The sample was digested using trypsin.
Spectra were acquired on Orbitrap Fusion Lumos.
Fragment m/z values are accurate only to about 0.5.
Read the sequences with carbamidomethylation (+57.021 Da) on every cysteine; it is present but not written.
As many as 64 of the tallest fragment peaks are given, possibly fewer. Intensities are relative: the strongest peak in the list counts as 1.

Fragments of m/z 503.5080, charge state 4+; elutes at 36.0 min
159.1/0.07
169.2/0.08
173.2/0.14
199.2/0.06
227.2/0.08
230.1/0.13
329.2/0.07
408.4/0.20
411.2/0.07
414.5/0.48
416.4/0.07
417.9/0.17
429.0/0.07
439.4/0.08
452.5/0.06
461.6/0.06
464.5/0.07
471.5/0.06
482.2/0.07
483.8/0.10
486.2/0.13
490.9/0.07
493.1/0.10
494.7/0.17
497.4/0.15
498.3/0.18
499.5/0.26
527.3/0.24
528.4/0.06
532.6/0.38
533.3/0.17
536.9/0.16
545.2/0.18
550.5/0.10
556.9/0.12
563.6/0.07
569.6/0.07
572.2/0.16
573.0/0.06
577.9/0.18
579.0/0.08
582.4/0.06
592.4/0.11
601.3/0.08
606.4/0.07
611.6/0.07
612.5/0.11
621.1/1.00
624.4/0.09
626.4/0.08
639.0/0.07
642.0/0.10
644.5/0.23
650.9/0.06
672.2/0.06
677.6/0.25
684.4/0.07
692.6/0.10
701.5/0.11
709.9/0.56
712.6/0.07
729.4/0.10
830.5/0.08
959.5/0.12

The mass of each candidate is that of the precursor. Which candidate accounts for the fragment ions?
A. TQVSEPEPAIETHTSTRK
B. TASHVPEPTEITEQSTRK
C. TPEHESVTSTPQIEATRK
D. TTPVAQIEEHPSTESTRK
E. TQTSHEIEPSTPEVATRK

A = TQVSEPEPAIETHTSTRK. b and y ions matched in the spectrum: 16 for A, 5 for B, 4 for C, 3 for D and 7 for E.

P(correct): 99%
Assigned peaks:
592.4 → y5
729.4 → y6
830.5 → y7
959.5 → y8
536.9 → y9^2+
572.2 → y10^2+
621.1 → y11^2+
414.5 → y11^3+
532.6 → y14^3+
230.1 → b2
329.2 → b3
545.2 → b5
642.0 → b12^2+
709.9 → b13^2+
624.4 → b6-H2O
582.4 → b11-H2O^2+
701.5 → b13-H2O^2+